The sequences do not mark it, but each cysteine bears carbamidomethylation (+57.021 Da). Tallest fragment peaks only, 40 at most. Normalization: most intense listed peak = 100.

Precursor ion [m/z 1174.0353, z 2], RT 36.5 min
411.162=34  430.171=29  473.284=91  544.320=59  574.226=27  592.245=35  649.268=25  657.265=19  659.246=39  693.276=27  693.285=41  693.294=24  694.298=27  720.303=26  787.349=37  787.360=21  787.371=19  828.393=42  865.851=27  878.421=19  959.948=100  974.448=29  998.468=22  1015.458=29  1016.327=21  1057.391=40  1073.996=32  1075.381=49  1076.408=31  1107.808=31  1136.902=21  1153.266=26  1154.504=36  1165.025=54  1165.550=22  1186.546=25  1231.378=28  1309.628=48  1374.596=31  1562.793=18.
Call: EAGGNYTPALTEQEVY[+79.9663]AQVAR - very likely
Modifications: phosphorylation on Y16
Theoretical neutral mass: 2346.0529 Da
Precursor mass error: +1.3 ppm
Bond coverage: 9 of 20
Order not fixed by the main ion series: E1-A2, G3-N5, P8-L10, T11-Q13, E14-V15, Q18-R21
Explained peaks: 473.284 (y4) | 544.320 (y5) | 787.349 (y6) | 1015.458 (y8) | 878.421 (y15 2+) | 959.948 (y16 2+) | 1073.996 (y19 2+) | 693.285 (b7) | 974.448 (b10) | 411.162 (b5-H2O) | 574.226 (b6-H2O) | 1186.546 (b12-H2O) | 1165.025 (precursor-H2O 2+)

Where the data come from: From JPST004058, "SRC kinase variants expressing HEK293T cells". The sample originates from Homo sapiens. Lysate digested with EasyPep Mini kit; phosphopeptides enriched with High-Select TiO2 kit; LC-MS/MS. Experimental condition: strain: HEK293T; material: cell lysate; extract: TiO2 phosphopeptide enrichment. The digestion used trypsin.